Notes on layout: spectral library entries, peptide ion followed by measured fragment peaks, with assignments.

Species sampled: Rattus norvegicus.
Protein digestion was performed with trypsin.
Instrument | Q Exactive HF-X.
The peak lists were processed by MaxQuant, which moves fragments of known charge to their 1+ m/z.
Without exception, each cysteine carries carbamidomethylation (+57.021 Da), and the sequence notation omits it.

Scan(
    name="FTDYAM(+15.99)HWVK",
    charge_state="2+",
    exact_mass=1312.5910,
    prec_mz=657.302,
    masses=np.array([103.05, 110.07, 120.08, 129.10, 130.09, 136.08, 147.11, 159.09, 171.08, 176.11, 186.09, 189.09, 217.08, 221.13, 231.11, 246.18, 249.12, 251.10, 258.16, 269.11, 296.15, 324.15, 346.14, 356.14, 364.15, 423.21, 432.26, 455.18, 542.22, 569.32, 606.23, 634.23, 700.36, 705.28, 787.39, 792.31, 820.31, 950.45, 1065.48, 1166.54]),
    heights=np.array([0.029, 0.183, 1.000, 0.060, 0.100, 0.128, 0.137, 0.069, 0.024, 0.431, 0.047, 0.024, 0.039, 0.268, 0.087, 0.038, 0.070, 0.058, 0.033, 0.027, 0.035, 0.078, 0.057, 0.062, 0.040, 0.022, 0.071, 0.027, 0.034, 0.052, 0.032, 0.052, 0.024, 0.022, 0.056, 0.025, 0.044, 0.056, 0.065, 0.023]),
    ann=["", "immonium H", "immonium F", "y1-H2O", "y1-NH3", "immonium Y", "y1", "immonium W", "", "", "", "internal TD-CO", "internal TD", "a2", "b2-H2O", "y2", "b2", "", "", "", "internal HW-CO", "internal HW", "b3-H2O", "internal AM(+15.99)H", "b3", "internal HWV", "y3", "", "internal AM(+15.99)HW", "y4", "", "", "", "", "y6", "", "", "y7", "y8", "y9"]
)
How sure: near certain